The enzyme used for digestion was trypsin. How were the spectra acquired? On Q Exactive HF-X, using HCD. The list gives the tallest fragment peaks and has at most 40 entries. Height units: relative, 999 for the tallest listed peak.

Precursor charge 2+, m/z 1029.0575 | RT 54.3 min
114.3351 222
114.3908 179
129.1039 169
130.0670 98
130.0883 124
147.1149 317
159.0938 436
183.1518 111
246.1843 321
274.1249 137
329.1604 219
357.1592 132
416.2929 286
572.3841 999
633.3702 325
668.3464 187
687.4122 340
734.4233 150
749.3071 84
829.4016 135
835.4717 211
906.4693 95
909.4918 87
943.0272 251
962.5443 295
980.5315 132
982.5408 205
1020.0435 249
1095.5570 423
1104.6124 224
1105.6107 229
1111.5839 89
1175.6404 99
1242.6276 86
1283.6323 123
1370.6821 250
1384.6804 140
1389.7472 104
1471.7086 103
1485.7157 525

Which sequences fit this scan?
GDRPLEGALADFQN[Deamidated]GVGLVK - very high, 99%

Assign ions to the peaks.
129.10: y1-H2O
130.09: y1-NH3
147.11: y1
246.18: y2
329.16: b3
416.29: y4
572.38: y6
668.35: b6
687.41: y7
906.47: b18++
909.49: b9
943.03: y18++
962.54: y9
980.53: b10
1020.04: parent-H2O++
1095.56: b11
1242.63: b12
1370.68: b13
1389.75: y14
1485.72: b14